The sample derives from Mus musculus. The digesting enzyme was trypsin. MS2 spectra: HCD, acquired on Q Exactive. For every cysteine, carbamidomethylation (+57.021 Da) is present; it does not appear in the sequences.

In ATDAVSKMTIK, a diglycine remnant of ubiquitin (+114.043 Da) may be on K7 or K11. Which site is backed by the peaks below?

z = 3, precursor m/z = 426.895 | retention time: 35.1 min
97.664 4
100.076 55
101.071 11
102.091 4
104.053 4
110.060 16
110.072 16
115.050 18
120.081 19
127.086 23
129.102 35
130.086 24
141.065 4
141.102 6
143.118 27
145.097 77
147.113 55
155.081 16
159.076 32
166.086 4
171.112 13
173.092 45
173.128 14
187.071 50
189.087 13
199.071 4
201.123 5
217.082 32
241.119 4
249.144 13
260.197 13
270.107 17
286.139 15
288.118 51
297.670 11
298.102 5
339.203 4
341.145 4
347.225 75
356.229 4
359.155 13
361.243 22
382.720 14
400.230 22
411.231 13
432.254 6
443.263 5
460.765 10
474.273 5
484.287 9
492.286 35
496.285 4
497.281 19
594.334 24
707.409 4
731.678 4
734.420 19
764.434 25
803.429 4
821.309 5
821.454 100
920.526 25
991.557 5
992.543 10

Modified at K7: ATDAVSK[+114.0429]MTIK. The site that agrees with y1 at 147.113, y3 at 361.243 and y4 at 492.286 is K7 and not K11.

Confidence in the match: secure, 99%
Identified fragments: 821.454 = y6; 145.097 = a2; 147.113 = y1; 288.118 = b3; 187.071 = int. DA; 173.092 = b2; 129.102 = y1-H2O; 492.286 = y4; 217.082 = int. TD; 159.076 = int. DA-CO; 143.118 = int. AV-CO; 920.526 = y7; 130.086 = y1-NH3; 361.243 = y3; 734.420 = y5; 270.107 = b3-H2O; 155.081 = b2-H2O; 286.139 = int. DAV; 359.155 = b4; 411.231 = y6++; 260.197 = y2; 171.112 = int. AV; 189.087 = int. TD-CO; 460.765 = y7++; 991.557 = y8; 474.273 = y4-H2O; 199.071 = int. TD-H2O; 341.145 = b4-H2O; 496.285 = y8++; 104.053 = imm. M